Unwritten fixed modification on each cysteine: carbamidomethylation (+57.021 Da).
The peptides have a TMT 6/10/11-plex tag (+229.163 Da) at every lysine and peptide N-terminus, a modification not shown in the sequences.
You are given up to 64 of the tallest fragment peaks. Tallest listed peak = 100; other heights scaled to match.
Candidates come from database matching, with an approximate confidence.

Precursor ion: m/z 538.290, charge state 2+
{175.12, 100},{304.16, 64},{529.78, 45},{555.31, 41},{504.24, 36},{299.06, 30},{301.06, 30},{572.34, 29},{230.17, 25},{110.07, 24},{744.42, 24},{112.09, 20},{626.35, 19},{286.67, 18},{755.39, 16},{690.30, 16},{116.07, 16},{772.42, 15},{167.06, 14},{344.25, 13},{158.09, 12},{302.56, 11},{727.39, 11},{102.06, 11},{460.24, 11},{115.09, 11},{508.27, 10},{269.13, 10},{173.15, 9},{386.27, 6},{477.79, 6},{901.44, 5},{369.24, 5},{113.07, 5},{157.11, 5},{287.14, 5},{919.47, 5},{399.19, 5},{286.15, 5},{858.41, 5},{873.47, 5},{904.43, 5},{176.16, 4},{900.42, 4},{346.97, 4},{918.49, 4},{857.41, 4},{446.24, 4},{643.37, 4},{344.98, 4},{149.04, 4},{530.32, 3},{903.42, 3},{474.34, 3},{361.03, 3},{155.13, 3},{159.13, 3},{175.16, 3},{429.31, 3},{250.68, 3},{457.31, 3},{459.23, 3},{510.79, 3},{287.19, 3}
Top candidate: RADAEER
Match probability: 0.99
PTMs: only the fixed ones | Formula: C40[13C]4H75N14[15N]O16 | Backbone bonds with an ion: 6 of 6 | Protein match: OTU domain-containing protein 4 (Otud4, B2RRE7) | Position in protein: 505-511
Annotated peaks:
imm E 102.06
imm R-NH3 112.09
y1-H2O+ 157.11
y1-NH3+ 158.09
y1+ 175.12
cleaved tag 230.17
y2-H2O+ 286.15
y2-NH3+ 287.14
y2+ 304.16
b1+ 386.27
a2+ 429.31
b2+ 457.31
y4+ 504.24
precursor-NH3++ 529.78
b3-NH3+ 555.31
b3+ 572.34
b4-NH3+ 626.35
b4+ 643.37
y6+ 690.30
a5+ 744.42
b5-NH3+ 755.39
b5+ 772.42

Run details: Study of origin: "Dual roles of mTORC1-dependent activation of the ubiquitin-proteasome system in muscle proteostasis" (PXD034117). Source organism: Mus musculus. Conditions of this sample: material: skeletal muscle. enzyme=trypsin. MS/MS acquired on Q Exactive HF.